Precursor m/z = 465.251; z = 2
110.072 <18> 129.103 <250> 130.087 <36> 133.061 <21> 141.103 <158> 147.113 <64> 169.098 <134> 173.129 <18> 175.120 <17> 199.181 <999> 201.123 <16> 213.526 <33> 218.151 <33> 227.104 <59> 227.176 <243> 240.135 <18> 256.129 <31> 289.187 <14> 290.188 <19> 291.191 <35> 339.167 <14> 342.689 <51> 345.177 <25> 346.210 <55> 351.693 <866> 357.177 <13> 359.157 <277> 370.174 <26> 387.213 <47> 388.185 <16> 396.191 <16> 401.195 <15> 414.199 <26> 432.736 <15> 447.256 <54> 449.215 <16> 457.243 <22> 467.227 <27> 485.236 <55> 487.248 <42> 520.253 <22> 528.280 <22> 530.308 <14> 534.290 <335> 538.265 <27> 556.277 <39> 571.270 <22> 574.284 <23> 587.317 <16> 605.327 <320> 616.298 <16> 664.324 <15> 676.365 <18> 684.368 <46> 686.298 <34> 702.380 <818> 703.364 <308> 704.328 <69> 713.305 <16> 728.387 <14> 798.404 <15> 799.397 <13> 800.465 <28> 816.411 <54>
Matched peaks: y1 +N (133.061); y3 +PE (359.157); y4 +K (487.248); y5 +E (616.298); y7 +LS (816.411); b2 +LL (227.176); y6-NH3 (686.298); y7-H2O (798.404); a2 (199.181); internal SEK (345.177)
Peptide candidates:
#1 LLSEKPEN | 0.85
PTMs: none; Formula: C40H68N10O15; Monoisotopic mass: 928.4866 Da; Matched intensity: 28%; Taxon: Danio rerio; Neutral mass: 928.487 Da

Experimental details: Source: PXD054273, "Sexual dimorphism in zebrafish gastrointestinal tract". Derived from Danio rerio. Conditions of this sample: material: gastrointestinal tract. The proteins were cleaved with trypsin. Instrument = Q Exactive HF; fragmentation = HCD.